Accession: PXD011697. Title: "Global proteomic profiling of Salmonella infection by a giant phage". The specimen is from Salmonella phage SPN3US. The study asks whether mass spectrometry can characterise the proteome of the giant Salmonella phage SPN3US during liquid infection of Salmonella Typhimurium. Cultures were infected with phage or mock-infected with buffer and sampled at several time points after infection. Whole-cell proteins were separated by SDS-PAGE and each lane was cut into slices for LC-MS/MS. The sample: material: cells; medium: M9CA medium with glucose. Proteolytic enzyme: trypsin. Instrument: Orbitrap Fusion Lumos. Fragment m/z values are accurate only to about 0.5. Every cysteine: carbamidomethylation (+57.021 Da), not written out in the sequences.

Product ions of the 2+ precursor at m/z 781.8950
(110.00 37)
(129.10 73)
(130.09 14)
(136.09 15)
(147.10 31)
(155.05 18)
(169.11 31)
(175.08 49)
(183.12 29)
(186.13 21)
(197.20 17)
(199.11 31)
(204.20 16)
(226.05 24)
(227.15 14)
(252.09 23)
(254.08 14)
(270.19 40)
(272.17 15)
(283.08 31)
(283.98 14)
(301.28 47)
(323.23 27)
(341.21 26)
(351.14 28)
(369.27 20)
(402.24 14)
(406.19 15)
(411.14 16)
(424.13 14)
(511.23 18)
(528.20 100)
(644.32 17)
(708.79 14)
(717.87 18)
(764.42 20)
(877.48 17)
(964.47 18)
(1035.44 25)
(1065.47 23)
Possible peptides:
1. (+26.02)-VGSVETSSFDPQKR | 0.85
2. none of these | 0.15
Calculated monoisotopic mass: 1561.7736 Da
Precursor mass error: +1.2 ppm
Intensity explained: 42%
Ion assignments:
(110.00 37) <?>
(129.10 73) <?>
(130.09 14) <?>
(136.09 15) <?>
(147.10 31) <?>
(155.05 18) <a_2>
(169.11 31) <?>
(175.08 49) <y_1>
(183.12 29) <b_2>
(186.13 21) <?>
(197.20 17) <?>
(199.11 31) <?>
(204.20 16) <?>
(226.05 24) <?>
(227.15 14) <?>
(252.09 23) <b_3-H2O>
(254.08 14) <?>
(270.19 40) <b_3>
(272.17 15) <?>
(283.08 31) <?>
(283.98 14) <?>
(301.28 47) <?>
(323.23 27) <?>
(341.21 26) <a_4>
(351.14 28) <b_4-H2O>
(369.27 20) <b_4>
(402.24 14) <?>
(406.19 15) <?>
(411.14 16) <?>
(424.13 14) <?>
(511.23 18) <y_4-NH3>
(528.20 100) <y_4>
(644.32 17) <?>
(708.79 14) <?>
(717.87 18) <?>
(764.42 20) <?>
(877.48 17) <y_7>
(964.47 18) <y_8>
(1035.44 25) <b_10>
(1065.47 23) <y_9>